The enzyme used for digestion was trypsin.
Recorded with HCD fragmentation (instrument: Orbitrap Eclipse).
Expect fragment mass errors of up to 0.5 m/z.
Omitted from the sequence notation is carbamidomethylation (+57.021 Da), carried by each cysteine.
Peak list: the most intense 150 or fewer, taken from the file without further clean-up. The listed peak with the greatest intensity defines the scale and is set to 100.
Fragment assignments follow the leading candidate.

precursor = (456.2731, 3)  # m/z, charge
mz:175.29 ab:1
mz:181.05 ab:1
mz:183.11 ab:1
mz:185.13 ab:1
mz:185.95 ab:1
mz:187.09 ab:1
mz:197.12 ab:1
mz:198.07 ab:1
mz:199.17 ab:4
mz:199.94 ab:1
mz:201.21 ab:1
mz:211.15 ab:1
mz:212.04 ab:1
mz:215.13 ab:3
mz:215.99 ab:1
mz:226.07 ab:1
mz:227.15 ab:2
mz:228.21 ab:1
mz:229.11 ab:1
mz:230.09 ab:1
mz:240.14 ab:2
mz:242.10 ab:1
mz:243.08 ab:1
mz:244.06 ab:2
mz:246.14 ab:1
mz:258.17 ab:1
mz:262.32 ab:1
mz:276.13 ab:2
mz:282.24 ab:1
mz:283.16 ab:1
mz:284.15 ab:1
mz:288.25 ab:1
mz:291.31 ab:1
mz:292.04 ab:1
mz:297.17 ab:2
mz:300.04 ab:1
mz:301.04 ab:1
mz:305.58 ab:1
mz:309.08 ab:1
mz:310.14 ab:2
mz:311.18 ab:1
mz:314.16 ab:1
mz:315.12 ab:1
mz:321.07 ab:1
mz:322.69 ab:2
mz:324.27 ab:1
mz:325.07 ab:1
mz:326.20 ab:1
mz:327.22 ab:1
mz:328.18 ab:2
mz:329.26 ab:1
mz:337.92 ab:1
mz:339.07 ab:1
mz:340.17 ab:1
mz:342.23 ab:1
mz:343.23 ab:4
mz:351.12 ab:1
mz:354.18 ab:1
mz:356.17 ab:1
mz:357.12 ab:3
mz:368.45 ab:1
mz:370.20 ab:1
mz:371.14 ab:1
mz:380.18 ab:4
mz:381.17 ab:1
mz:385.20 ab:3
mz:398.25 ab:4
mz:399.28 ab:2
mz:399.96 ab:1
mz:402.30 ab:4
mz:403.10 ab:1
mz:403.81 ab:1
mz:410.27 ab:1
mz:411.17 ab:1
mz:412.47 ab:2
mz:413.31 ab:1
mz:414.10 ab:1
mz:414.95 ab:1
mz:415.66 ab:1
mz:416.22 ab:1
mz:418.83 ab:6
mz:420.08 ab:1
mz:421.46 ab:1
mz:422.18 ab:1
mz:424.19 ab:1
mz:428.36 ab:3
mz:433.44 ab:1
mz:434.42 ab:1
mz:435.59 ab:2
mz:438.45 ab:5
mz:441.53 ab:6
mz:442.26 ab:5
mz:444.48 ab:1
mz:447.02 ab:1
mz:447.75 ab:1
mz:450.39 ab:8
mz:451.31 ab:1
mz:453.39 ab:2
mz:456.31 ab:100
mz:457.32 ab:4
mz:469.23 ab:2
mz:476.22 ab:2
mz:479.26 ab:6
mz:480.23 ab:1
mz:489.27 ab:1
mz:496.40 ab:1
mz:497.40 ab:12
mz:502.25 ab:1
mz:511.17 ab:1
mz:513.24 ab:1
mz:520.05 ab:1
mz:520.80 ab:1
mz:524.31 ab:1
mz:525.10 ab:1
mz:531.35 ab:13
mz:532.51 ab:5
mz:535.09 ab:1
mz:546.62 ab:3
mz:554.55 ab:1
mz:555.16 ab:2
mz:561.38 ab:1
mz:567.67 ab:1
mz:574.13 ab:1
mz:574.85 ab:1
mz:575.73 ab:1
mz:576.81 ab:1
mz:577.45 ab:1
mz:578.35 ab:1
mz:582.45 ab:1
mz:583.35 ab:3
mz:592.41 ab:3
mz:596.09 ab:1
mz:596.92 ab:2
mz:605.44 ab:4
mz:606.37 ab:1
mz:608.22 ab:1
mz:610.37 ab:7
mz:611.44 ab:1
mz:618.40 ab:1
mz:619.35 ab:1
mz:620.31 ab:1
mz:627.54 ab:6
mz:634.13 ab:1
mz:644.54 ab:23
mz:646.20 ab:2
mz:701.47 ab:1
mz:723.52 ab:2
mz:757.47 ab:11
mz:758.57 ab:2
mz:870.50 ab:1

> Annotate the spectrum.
{"288.25": "y2", "297.17": "b4", "380.18": "b5-H2O", "381.17": "b5-H2O 13C", "398.25": "b5", "399.28": "b5 13C", "402.30": "y3", "403.10": "y3 13C", "418.83": "b9(2+)", "450.39": "precursor-H2O(3+)", "479.26": "b6-H2O", "480.23": "b6-H2O 13C", "497.40": "b6", "531.35": "y4", "532.51": "y4 13C", "592.41": "b7-H2O", "610.37": "b7", "611.44": "b7 13C", "644.54": "y5", "723.52": "b8", "757.47": "y6", "758.57": "y6 13C"}

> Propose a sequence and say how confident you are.
- PAAGTVILLENLR (secure)

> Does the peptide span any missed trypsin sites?
Missed sites: 0.

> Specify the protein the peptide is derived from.
Phosphoglycerate kinase 1 (Pgk1, P09411), residues 111 to 123.

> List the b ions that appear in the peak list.
b4, b5, b6, b7, b8 and b9.

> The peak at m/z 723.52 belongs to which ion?
The ion b8 gives the peak at m/z 723.52; it corresponds to the first 8 residues (PAAGTVIL), charge 1+.